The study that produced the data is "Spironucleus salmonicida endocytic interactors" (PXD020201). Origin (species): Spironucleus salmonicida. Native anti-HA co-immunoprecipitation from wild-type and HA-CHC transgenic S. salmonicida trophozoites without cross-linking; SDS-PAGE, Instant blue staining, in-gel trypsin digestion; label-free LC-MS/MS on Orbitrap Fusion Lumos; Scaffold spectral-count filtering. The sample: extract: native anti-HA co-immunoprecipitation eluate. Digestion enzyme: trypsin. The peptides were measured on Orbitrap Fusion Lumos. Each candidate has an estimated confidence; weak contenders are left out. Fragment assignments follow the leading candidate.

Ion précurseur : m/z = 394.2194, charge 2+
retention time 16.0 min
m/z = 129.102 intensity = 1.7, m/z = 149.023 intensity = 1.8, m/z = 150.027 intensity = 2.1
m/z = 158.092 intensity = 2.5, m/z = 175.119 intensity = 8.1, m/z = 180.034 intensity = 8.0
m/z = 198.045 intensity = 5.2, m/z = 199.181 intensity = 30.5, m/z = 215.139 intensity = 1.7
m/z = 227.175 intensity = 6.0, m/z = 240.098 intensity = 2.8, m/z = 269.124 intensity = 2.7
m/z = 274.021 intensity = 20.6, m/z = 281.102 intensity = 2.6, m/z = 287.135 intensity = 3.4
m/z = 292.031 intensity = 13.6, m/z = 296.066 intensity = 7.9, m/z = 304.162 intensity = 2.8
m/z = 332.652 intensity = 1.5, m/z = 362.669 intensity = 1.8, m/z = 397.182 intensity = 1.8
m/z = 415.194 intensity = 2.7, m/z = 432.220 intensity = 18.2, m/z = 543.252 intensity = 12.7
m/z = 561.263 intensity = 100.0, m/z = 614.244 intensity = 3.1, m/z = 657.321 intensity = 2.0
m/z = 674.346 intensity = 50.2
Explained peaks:
  175.12 y1
  561.26 y5
  674.35 y6
  227.18 b2
  158.09 y1-NH3
  543.25 y5-H2O
  657.32 y6-NH3
  199.18 a2
Candidate: IIDEAAR
Probability correct: 65%
Other contenders: IIEDAAR, 20%
The peaks leave doubt about the order of one residue pair.
Measured neutral mass: 786.424 Da